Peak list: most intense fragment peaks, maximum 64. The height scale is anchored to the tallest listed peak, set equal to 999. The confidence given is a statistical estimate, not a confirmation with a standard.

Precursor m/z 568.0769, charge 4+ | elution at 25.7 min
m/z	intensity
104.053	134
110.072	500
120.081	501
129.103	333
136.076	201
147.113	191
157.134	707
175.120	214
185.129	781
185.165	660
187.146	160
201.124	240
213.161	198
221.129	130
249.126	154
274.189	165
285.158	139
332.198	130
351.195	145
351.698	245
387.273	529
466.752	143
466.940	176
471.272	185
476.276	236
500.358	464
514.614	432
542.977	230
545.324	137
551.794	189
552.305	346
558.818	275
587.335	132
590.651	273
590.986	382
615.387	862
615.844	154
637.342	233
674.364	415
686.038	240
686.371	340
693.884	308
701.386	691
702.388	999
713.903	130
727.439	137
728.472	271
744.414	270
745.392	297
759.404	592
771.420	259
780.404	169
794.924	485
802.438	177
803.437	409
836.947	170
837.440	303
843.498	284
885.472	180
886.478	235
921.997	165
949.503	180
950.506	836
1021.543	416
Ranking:
1. RLGAFEYHKKPVDIDILVR (firm, 99%)
Modified residues: none; Formula: C105H169N29O27; Calculated monoisotopic mass: 2268.2743 Da; Mass error: +1.9 ppm; Matched intensity: 37%; Backbone bonds with an ion: 12 of 18; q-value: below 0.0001; Taxon: Nitratidesulfovibrio vulgaris; Measured neutral mass: 2268.278 Da
Peak annotations: Imm-H at 110.072, Imm-F at 120.081, Imm-Y at 136.076, y(1) at 175.120, y(2) at 274.189, y(3) at 387.273, b(12)+++ at 476.276, y(4) at 500.358, b(13)+++ at 514.614, b(5) at 545.324, b(9)++ at 551.794, b(14)+++ at 552.305, b(15)+++ at 590.651, b(15)+++ isotope at 590.986, y(5) at 615.387, b(10)++ at 615.844, b(6) at 674.364, b(12)++ at 713.903, y(6) at 728.472, b(13)++ at 771.420, b(7) at 837.440, y(7) at 843.498, b(15)++ at 885.472
Apparently also in the isolation window: IAFTPEGGLTK [z=2] - y(1) at 147.113, b(2) at 185.129, b(3) at 332.198, y(7) at 701.386, y(8) at 802.438, y(9) at 949.503

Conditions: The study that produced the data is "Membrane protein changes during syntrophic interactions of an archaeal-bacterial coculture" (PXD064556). Organisms in this study: Nitratidesulfovibrio vulgaris str. Hildenborough and Methanococcus maripaludis S2. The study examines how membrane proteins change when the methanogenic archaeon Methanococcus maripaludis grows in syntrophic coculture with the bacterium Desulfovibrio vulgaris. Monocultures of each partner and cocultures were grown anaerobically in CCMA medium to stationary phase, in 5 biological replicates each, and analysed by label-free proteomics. Sample conditions: material: whole cells; medium: CCMA medium, anaerobic, 37 °C; time: stationary phase. Digested with trypsin. Measured on Orbitrap Exploris 480 (HCD).